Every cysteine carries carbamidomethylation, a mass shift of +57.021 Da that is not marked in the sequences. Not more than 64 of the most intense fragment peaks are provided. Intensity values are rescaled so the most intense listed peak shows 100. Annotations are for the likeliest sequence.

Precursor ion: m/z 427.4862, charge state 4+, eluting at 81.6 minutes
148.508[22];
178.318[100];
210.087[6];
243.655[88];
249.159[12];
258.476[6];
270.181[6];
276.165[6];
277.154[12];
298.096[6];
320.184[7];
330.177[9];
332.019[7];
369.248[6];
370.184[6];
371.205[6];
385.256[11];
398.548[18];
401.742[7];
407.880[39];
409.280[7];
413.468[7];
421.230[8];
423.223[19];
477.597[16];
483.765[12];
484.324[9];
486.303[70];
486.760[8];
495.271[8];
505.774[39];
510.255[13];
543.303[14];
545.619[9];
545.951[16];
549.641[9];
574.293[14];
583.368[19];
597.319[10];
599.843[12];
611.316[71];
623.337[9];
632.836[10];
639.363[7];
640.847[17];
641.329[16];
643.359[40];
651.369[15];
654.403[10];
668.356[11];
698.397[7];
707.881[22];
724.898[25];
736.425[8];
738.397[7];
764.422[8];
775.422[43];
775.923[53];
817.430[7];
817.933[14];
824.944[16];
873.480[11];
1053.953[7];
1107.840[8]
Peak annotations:
mz,ion
276.17,y2
486.30,y4
243.66,y4++
651.37,y11++
477.60,y12+++
583.37,z5
698.40,z6
486.76,z8++
543.30,z9++
599.84,z10++
643.36,z11++
707.88,z12++
764.42,z13++
277.15,b2
370.18,b9+++
611.32,b10++
407.88,b10+++
423.22,c3
510.26,c4
623.34,c5
736.43,c6
873.48,c7
505.77,c8++
668.36,c11++
724.90,c12++
775.42,c13++
249.16,a2
775.92,c13++ iso1
Peptide matches:
1) YLESILHHDIPLTR, probability 50%
2) YLESLLHHDIPLTR, probability 50%
I/L variants: identical fragment masses.

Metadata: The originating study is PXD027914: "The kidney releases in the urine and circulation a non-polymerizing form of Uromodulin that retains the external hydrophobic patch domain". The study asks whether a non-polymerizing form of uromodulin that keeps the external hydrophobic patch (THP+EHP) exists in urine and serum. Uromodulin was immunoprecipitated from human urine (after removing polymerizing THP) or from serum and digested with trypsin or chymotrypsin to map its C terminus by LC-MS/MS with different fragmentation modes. Sample details: organism: Homo sapiens; method: Orbitrap Fusion Lumos, trypsin digest, EThcD. Digestion: trypsin. Fragmentation used: EThcD.